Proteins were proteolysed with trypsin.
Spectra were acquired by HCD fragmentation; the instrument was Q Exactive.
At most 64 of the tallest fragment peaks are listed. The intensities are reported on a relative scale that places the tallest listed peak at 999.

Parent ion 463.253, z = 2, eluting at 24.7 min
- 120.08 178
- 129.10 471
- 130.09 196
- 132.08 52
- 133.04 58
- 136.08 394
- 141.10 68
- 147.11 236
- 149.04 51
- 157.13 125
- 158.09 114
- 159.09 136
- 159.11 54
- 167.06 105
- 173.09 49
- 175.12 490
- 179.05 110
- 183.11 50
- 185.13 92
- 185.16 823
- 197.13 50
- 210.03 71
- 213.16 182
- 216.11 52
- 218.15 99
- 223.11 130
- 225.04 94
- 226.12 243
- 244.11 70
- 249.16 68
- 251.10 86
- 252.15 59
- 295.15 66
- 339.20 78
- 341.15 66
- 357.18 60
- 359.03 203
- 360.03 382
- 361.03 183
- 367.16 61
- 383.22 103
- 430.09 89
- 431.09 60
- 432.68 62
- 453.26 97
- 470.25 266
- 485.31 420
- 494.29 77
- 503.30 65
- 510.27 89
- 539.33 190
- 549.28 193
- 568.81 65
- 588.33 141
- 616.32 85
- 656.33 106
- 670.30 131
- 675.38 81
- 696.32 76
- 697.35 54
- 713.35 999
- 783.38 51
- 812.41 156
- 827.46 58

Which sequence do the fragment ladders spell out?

The precursor is at m/z 463.253, its charge is 2+, and its neutral mass is 924.491 Da.

y ions, from the C-terminus, starting at water plus a proton (19.018):
y1 175.12: +156.10 = R
y3 383.22: +208.10 = a gap that fits A + H (order open)
y4 470.25: +87.03 = S
y5 656.33: +186.08 = W
y6 713.35: +57.02 = G
y7 812.41: +99.06 = V
Difference between MH+ and the last y ion: 113.09 = L/I

Partial sequence: LVGWS<gap 208.10>R. Each L may be isoleucine.

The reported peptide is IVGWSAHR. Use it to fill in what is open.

208.10 = AH (calculated 208.096)
Whole peptide: calculated 924.493 Da, measured 924.491.

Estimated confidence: 99%
Interpreted peaks: 158.09 is y1-NH3; 159.09 is immonium W; 175.12 is y1; 185.16 is a2; 213.16 is b2; 295.15 is y2-NH3; 357.18 is y6++; 383.22 is y3; 470.25 is y4; 656.33 is y5; 696.32 is y6-NH3; 713.35 is y6; 812.41 is y7